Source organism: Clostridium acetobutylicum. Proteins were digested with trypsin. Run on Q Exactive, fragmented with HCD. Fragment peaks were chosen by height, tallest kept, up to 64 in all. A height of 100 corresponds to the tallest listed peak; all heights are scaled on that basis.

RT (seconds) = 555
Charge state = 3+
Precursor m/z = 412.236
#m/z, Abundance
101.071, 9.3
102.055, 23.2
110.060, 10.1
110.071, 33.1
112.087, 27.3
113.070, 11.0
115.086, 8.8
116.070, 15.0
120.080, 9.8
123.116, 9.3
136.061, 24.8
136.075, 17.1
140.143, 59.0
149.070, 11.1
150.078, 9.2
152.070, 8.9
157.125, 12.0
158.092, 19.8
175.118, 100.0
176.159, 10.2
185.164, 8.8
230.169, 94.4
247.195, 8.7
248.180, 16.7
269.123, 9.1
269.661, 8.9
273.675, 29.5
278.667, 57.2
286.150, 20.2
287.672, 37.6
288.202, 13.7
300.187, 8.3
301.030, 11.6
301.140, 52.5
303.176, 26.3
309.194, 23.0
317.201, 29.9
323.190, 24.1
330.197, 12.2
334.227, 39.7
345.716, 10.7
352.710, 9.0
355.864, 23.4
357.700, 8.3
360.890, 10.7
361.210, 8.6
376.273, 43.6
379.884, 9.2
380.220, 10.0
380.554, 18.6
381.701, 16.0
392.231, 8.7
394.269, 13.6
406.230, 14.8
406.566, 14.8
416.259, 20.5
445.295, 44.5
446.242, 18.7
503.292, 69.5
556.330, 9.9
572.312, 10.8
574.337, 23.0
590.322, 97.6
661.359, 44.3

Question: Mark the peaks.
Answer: y1 +R at 175.12 | y2 +Q at 303.18 | y3 +L at 416.26 | y4 +S at 503.29 | y5 +S at 590.32 | y6 +A at 661.36 | b2 +SK[TMT6plex] at 445.30 | b3 +E at 574.34 | b3(2+) at 287.67 | b4(2+) +A at 323.19 | y1-17 at 158.09 | y2-17 at 286.15 | y5-18 at 572.31 | b3-18 at 556.33 | b3-18(2+) at 278.67 | b5-18(2+) at 357.70 | prec-18(3+) at 406.23 | imm. Q at 101.07 | imm. E at 102.06 | imm. R-17 at 112.09 | whole tag at 230.17 | prec-18(3+)+i at 406.57

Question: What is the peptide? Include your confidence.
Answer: SK[TMT6plex]EASSLQR (prob. 0.99)